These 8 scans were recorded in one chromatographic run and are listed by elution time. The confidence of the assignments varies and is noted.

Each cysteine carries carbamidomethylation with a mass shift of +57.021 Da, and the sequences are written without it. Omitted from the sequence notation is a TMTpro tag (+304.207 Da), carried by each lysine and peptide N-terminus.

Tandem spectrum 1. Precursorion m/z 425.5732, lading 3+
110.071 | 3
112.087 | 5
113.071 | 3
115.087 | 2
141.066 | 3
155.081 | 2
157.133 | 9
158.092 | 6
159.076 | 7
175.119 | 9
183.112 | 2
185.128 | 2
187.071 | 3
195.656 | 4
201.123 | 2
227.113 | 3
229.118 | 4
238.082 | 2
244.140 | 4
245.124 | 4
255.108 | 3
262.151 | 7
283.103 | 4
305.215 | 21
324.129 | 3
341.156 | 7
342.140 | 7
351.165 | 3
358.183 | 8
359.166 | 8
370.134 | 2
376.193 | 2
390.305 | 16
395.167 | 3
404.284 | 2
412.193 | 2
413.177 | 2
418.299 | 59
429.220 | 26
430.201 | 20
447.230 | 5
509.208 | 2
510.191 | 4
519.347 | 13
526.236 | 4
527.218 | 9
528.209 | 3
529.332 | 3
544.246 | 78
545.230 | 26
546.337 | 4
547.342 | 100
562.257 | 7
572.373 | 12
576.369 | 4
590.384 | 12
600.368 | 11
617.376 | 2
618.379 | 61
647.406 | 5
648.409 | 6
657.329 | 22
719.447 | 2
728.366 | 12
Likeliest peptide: no confident match

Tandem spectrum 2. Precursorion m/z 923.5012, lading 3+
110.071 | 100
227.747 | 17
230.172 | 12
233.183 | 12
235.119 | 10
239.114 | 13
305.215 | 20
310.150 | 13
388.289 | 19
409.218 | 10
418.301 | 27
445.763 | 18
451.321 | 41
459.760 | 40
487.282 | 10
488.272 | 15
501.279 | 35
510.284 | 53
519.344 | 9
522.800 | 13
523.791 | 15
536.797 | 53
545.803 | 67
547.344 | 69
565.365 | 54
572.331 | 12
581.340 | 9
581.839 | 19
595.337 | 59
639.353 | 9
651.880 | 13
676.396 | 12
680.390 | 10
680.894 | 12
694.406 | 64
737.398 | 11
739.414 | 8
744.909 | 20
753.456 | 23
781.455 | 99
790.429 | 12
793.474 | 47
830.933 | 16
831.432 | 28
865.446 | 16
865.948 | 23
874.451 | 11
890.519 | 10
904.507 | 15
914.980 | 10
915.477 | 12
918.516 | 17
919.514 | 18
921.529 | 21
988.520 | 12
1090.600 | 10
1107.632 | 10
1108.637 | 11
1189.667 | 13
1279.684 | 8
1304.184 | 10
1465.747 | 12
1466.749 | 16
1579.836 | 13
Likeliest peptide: IEPHHTAVLGEGDSVQVENK at M+1 (confident)
Intensity explained: 84% | Order taken from the database: P3-H4, G12-D13
Fragment matches: 110.07 Imm-H; 781.46 b4; 547.34 b2; 545.80 b7++; 694.41 y3; 595.34 b8++; 565.37 y2; 510.28 b6++; 536.80 b7-H2O++; 793.47 y4; 451.32 y1; 459.76 b5++; 501.28 b6-H2O++; 831.43 b13++ iso1; 418.30 b1; 753.46 a4; 865.95 b14-H2O++ iso1; 921.53 y5; 744.91 b11++; 305.22 cleaved tag; 919.51 b5 iso1; 918.52 b5; 1466.75 y11 iso1; 865.45 b14-H2O++; 830.93 b13++; 904.51 y5-NH3; 651.88 b9++; 1189.67 b8; 239.11 internal HT; 310.15 internal HTA; 915.48 b15-H2O++ iso1; 676.40 y3-H2O; 680.89 b10++ iso1; 1465.75 y11; 1108.64 y7 iso1; 874.45 b14++; 1107.63 y7; 409.22 internal HTAV; 680.39 b10++; 890.52 a5; 914.98 b15-H2O++; 1090.60 b7; 235.12 internal PH; 519.34 a2; 1279.68 y9

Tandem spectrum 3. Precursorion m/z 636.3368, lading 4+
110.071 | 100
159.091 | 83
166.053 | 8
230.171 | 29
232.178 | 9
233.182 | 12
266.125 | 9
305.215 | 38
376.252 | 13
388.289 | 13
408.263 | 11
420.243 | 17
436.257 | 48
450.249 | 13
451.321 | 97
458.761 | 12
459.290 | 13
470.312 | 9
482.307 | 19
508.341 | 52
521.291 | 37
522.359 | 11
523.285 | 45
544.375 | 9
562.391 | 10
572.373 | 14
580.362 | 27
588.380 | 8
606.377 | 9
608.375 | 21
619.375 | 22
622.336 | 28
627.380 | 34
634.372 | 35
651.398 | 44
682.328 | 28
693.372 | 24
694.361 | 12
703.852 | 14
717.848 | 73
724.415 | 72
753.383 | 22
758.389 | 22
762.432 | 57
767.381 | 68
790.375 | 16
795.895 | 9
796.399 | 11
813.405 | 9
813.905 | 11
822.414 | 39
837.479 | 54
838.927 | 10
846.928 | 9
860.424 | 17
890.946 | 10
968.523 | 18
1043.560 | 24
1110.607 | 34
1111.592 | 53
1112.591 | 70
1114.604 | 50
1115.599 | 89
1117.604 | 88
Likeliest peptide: DTIQHQQGEAVWVSEGK, carrying a sodium ion in place of a proton (+21.982 Da) at an undetermined site (probable)
Fragment matches: 110.07 Imm-H; 451.32 y1; 159.09 Imm-W; 717.85 b10++; 724.42 y4; 767.38 b11++; 762.43 b4; 508.34 y2; 822.41 y12++; 305.22 cleaved tag; 521.29 b2; 634.37 b3; 682.33 b9++; 619.38 y3-H2O; 758.39 y11++; 420.24 b1; 860.42 b12++; 450.25 b5++; 694.36 y10++; 813.91 y12-NH3++; 890.95 y13++; 606.38 a3; 266.13 internal QH

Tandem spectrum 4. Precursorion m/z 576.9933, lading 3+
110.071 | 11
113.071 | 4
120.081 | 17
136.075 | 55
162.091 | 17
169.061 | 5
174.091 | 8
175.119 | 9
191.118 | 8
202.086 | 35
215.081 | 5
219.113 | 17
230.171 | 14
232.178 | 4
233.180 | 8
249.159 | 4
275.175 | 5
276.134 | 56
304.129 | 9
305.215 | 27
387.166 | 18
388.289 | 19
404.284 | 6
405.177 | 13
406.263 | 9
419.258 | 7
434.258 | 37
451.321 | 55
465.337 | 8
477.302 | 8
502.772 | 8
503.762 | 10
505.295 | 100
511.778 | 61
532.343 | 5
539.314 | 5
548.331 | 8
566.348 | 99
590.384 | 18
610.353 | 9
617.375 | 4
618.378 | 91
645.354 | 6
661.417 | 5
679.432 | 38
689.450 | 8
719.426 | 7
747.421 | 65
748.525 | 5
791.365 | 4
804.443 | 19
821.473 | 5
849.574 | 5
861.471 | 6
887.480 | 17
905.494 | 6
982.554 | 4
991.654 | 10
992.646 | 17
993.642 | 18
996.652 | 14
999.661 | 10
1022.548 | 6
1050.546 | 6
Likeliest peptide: EAIEGT[Dehydrated]YIDK (likely)
Fragment matches: 505.30 b2; 566.35 y2; 618.38 b3; 747.42 b4; 451.32 y1; 136.08 Imm-Y; 679.43 y3; 434.26 b1; 305.22 cleaved tag; 804.44 b5; 590.38 a3; 887.48 b6; 406.26 a1; 304.13 internal GT[Dehydrated]Y; 477.30 a2; 548.33 y2-H2O; 719.43 a4; 1022.55 a7; 1050.55 b7; 661.42 y3-H2O; 982.55 y6

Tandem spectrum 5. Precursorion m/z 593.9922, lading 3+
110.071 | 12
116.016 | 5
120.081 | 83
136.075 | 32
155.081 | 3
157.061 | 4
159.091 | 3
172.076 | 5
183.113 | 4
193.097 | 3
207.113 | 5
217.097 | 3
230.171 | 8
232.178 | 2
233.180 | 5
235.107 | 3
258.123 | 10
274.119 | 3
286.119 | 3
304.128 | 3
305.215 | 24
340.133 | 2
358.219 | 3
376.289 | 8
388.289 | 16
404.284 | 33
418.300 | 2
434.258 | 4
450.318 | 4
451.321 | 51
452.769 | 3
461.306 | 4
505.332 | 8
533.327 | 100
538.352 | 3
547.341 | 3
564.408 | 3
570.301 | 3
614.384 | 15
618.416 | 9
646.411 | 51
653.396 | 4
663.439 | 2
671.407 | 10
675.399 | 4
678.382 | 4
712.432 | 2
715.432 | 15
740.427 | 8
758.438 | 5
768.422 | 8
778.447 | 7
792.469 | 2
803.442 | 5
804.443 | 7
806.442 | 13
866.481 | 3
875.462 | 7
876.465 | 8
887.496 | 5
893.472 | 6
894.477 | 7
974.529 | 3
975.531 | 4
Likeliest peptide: VELCSFS[Dehydrated]GYK (likely); or VELCS[Dehydrated]FSGYK (unlikely)
These differ only in where the modification sits.
Fragment matches under the best match: 533.33 b2; 120.08 Imm-F; 451.32 y1; 646.41 b3; 404.28 b1; 136.08 Imm-Y; 305.22 cleaved tag; 614.38 y2; 806.44 b4; 671.41 y3; 618.42 a3; 505.33 a2; 740.43 y4; 376.29 a1; 876.47 b5-H2O iso1; 875.46 b5-H2O; 778.45 a4; 893.47 b5; 207.11 internal SF-CO; 887.50 y5; 653.40 y3-H2O; 286.12 internal SFS[Dehydrated]-H2O; 974.53 y6; 304.13 internal SFS[Dehydrated]; 235.11 internal SF; 274.12 internal FS[Dehydrated]G; 217.10 internal FS[Dehydrated]

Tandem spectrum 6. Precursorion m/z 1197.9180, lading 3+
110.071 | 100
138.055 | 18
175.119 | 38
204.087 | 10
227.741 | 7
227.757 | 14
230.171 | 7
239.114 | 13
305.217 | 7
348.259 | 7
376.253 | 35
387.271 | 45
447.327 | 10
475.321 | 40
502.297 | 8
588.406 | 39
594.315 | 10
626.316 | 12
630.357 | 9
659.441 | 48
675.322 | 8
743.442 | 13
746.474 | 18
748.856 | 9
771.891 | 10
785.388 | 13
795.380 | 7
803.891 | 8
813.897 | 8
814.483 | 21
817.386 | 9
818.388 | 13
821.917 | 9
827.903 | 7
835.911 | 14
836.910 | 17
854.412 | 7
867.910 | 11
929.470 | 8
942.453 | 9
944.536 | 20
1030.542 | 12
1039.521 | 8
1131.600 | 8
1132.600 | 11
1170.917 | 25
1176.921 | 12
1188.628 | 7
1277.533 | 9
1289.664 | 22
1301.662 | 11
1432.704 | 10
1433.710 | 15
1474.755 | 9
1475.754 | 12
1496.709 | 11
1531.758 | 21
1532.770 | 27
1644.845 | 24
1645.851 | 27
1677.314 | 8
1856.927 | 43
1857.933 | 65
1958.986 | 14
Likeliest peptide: AVLASM[Oxidation]DNENMHTPDIGGQGTTSEAIQDVIR at M+1 (probable); or AVLASM[Oxidation]DNENMHTPDIGGQ[Deamidated]GTTSEAIQDVIR (unlikely)
The 1 Da shift has two readings: isotope or deamidation.
Intensity explained: 74% | Order taken from the database: M6-M11, P14-D15, G18-Q19, G20-T21, S23-E24, V29-I30
Fragment matches under the best match: 110.07 Imm-H; 1857.93 y18 iso1; 659.44 b4; 387.27 y3; 1856.93 y18; 475.32 b2; 588.41 b3; 175.12 y1; 376.25 b1; 1532.77 y15 iso1; 1645.85 y16 iso1; 1644.85 y16; 1289.66 y12; 814.48 y7; 1531.76 y15; 944.54 b7-CH4SO; 746.47 b5; 1433.71 b11-CH4SO iso1; 743.44 y6; 239.11 internal HT; 1030.54 y9; 1475.75 y14 iso1; 1132.60 y10 iso1; 1301.66 b10-CH4SO; 867.91 b13++; 1496.71 b11; 447.33 a2; 1432.70 b11-CH4SO; 630.36 y5; 817.39 b12++; 1474.76 y14; 1039.52 y20-NH3++; 1131.60 y10; 502.30 y4; 348.26 a1; 305.22 cleaved tag

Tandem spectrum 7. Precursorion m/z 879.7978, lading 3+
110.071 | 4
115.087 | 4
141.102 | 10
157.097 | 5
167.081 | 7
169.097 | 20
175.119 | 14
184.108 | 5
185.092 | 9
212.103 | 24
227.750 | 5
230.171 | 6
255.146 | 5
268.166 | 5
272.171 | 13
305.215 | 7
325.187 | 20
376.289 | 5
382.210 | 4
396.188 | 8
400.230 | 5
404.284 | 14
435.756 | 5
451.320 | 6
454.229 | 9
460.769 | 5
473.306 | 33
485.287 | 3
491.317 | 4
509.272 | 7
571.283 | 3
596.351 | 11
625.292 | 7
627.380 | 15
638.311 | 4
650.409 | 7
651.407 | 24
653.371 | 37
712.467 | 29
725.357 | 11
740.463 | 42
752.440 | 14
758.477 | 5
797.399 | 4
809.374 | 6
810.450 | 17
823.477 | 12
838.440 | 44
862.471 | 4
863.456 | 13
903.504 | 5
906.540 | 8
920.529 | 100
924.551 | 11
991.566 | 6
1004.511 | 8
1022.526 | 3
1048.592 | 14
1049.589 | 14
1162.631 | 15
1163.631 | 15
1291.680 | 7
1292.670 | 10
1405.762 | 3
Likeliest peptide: VS[Phospho]PGLPSPNLENGAPAVGPVQPR (confident)
Intensity explained: 79% | Order taken from the database: P3-G4, P6-S7, P8-L10, P19-V20
Fragment matches: 920.53 y9; 838.44 b5; 740.46 b5-H3PO4; 653.37 y6; 473.31 b2-H3PO4; 212.10 internal PN; 325.19 internal PNL; 169.10 internal AP; 627.38 b4-H3PO4; 1163.63 y12 iso1; 1162.63 y12; 404.28 b1; 752.44 y7; 1049.59 y11 iso1; 175.12 y1; 1048.59 y11; 272.17 y2; 823.48 y8; 596.35 y5; 725.36 b4; 924.55 b7-H3PO4; 141.10 internal AP-CO; 454.23 internal PNLE; 185.09 internal PS; 396.19 internal PSPN; 1004.51 b7-H2O; 1291.68 y13; 625.29 internal PNLENG; 167.08 internal PS-H2O; 509.27 internal PSPNL; 305.22 cleaved tag; 991.57 y10; 255.15 y2-NH3; 903.50 y9-NH3; 184.11 internal PN-CO; 157.10 internal VG; 376.29 a1; 400.23 y3; 268.17 internal PGL; 460.77 y9++; 638.31 internal PSPNLE; 382.21 internal GPVQ; 1022.53 b7; 571.28 b2

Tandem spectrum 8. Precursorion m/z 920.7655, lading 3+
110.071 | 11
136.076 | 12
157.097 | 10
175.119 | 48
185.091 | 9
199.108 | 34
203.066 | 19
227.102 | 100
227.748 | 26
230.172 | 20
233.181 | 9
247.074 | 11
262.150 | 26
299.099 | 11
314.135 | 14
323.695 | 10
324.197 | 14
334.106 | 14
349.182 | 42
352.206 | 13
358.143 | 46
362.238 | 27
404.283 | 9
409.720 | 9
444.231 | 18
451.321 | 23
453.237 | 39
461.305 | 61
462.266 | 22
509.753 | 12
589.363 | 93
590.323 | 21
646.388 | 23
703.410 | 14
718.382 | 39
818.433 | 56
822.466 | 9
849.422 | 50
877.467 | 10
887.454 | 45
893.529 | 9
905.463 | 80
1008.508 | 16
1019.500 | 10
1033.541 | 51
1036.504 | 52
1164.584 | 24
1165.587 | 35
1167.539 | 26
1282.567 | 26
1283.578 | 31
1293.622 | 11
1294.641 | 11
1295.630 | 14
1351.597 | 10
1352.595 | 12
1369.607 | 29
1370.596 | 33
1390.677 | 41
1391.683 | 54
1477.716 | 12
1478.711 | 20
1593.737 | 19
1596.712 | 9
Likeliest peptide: GVQGGDSMMDSPEMIAMQQLSSR at M+1 (confident)
Intensity explained: 80% | Order taken from the database: I15-A16
Fragment matches: 227.10 internal PE; 589.36 b3; 905.46 b7; 461.31 b2; 818.43 b6; 1391.68 y12 iso1; 1036.50 b8; 1033.54 y9; 849.42 y7; 175.12 y1; 358.14 internal PEM; 887.45 b7-H2O; 349.18 y3; 1390.68 y12; 718.38 y6; 1165.59 y10 iso1; 199.11 internal PE-CO; 1283.58 b10 iso1; 1369.61 b11; 362.24 b1; 1282.57 b10; 262.15 y2; 1167.54 b9; 1164.58 y10; 646.39 b4; 462.27 y4; 590.32 y5; 1478.71 y13 iso1; 203.07 internal DS; 1008.51 a8; 703.41 b5; 314.14 internal SPE; 334.11 internal DSM; 1477.72 y13; 1352.60 b11-NH3; 1293.62 y11; 247.07 internal MD; 1351.60 b11-H2O; 157.10 internal SP-CO; 877.47 a7; 185.09 internal SP

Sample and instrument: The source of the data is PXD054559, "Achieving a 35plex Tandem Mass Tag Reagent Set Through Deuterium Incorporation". Derived from Homo sapiens. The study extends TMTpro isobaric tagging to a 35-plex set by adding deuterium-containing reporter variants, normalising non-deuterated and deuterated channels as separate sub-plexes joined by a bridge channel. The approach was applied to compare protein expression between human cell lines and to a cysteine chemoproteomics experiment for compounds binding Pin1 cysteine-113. Sample conditions: material: cells. The protease used was trypsin. How were the ions fragmented? By HCD.